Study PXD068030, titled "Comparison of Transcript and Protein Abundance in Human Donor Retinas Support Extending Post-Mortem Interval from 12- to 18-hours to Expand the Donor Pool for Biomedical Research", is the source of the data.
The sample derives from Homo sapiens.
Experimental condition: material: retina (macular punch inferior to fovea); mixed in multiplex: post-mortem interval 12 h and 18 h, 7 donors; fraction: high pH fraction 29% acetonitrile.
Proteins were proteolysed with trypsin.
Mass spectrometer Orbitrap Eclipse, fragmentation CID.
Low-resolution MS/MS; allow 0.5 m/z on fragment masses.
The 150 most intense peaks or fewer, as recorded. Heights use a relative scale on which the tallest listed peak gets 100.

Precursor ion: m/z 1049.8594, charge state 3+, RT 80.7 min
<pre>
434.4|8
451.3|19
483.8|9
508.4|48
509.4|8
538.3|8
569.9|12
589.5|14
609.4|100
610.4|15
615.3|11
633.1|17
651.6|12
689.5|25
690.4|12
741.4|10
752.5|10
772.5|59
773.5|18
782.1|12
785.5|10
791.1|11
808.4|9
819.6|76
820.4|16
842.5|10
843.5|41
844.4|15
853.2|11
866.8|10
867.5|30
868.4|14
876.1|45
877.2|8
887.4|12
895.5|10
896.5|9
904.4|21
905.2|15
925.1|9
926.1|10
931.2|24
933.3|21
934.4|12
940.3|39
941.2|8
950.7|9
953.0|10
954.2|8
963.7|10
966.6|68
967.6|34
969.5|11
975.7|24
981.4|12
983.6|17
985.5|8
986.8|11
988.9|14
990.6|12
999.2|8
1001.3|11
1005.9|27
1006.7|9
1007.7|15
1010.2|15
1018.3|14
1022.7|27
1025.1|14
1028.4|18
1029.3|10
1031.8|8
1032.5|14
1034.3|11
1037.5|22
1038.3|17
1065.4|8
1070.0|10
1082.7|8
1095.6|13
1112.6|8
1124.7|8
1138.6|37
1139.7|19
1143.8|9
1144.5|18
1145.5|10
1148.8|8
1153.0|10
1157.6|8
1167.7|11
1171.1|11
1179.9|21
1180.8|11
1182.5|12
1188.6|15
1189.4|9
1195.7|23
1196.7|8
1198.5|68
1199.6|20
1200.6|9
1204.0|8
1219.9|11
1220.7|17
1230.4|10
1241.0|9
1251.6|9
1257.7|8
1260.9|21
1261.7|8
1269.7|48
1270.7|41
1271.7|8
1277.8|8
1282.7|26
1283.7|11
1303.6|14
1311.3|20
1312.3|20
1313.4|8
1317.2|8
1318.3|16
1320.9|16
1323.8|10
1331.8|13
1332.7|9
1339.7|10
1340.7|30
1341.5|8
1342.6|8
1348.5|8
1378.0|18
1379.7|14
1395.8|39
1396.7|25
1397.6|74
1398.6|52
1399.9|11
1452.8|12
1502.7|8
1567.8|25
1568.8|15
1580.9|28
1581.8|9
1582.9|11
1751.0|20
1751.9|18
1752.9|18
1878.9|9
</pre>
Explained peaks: 508.4: y2 +GK(tmtpro) | 609.4: y3 +T | 772.5: y4 +Y | 843.5: y5 +A | 990.6: y6 +M(ox) | 1269.7: y9 +AC(triox)G | 1340.7: y10 +A | 1397.6: y11 +G | 1567.8: y13 +GL | 752.5: b4 | 867.5: b5 +D | 966.6: b6 +V | 1138.6: b8 +AT | 1195.7: b9 +G | 1282.7: b10 +S | 1395.8: b11 +L | 1452.8: b12 +G | 1580.9: b13 +Q | 791.1: b13++ | 819.6: b14++ +G | 1751.0: b15 +L | 876.1: b15++ | 940.3: b17++ +GA | 975.7: b18++ +A | 1320.9: b24++ | 1379.7: y11-H2O | 1198.5: y8 or y22++ | 509.4: y2 isotope | 610.4: y3 isotope | 773.5: y4 isotope | 844.4: y5 isotope | 868.4: b5 isotope | 967.6: b6 isotope | 1139.7: b8 isotope | 1196.7: b9 isotope | 1270.7: y9 isotope | 1283.7: b10 isotope | 1341.5: y10 isotope | 1396.7: b11 isotope | 1398.6: y11 isotope | 1568.8: y13 isotope | 1581.8: b13 isotope | 1751.9: b15 isotope
First choice: (tmtpro)-QAFTDVATGSLGQGLGAAC(triox)GM(ox)AYTGK(tmtpro)
Match confidence: 75%
Other contenders: anything else (25%)
Neutral mass: 3146.556 Da